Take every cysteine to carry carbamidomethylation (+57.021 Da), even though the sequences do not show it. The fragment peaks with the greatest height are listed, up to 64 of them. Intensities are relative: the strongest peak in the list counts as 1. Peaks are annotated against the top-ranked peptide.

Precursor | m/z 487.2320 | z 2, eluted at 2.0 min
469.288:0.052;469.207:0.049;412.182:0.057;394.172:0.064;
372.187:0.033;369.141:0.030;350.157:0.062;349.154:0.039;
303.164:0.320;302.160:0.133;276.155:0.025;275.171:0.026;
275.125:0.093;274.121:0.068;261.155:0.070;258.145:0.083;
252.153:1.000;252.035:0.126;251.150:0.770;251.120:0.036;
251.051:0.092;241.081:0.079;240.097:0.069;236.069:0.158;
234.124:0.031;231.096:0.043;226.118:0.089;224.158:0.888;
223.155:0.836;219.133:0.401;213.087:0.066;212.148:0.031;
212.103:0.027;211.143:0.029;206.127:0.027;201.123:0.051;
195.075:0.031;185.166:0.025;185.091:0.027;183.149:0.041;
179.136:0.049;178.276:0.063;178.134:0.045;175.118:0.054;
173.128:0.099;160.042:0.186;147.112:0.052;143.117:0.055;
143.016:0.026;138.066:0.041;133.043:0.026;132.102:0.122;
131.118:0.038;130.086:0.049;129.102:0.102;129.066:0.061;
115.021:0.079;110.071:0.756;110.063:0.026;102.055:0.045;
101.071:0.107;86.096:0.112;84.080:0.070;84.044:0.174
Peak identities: nothing assigned
Suggested sequence: not identified
Observed mass: 972.449 Da

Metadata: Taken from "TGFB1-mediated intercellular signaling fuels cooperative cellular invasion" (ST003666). The sample under study is from Homo sapiens. Recorded for this sample: material: conditioned medium; strain: follower subpopulation. Proteins were cut into peptides with trypsin. Data were collected with HCD fragmentation on Thermo Orbitrap Fusion Lumos Tribrid.